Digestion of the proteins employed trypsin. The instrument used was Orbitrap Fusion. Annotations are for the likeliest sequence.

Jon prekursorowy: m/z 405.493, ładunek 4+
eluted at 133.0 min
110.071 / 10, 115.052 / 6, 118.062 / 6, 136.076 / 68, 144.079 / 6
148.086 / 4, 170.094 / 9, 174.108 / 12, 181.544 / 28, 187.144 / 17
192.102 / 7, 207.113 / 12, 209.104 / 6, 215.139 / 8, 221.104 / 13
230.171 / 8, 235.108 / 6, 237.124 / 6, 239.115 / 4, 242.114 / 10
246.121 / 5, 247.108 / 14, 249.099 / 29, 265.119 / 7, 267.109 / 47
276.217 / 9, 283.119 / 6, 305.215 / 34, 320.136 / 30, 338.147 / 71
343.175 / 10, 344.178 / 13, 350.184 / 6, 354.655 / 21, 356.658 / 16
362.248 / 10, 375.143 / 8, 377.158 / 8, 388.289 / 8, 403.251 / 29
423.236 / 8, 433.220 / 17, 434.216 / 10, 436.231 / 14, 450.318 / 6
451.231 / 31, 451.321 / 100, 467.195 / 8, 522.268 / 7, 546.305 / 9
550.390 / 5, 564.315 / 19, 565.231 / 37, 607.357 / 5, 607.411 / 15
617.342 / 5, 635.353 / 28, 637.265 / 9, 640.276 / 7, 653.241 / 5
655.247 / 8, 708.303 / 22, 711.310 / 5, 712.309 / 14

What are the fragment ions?
110.071 (imm H), 136.076 (imm Y), 187.144 (int TL-CO), 207.113 (int AY-CO), 209.104 (int HA), 215.139 (int TL), 235.108 (int AY), 237.124 (int YT-CO), 239.115 (a2), 247.108 (int YT-H2O), 249.099 (b2-H2O), 265.119 (int YT), 267.109 (b2), 305.215 (intact tag), 320.136 (b3-H2O), 338.147 (b3), 423.236 (a4), 433.220 (b4-H2O), 451.231 (b4), 451.321 (y1), 546.305 (b5-H2O), 550.390 (y2), 564.315 (b5), 607.357 (a6), 607.411 (y3), 617.342 (b6-H2O), 635.353 (b6)

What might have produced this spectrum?
EHALLAYTLGVK[+304.2071]
Posterior probability: 0.99

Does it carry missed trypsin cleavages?
No.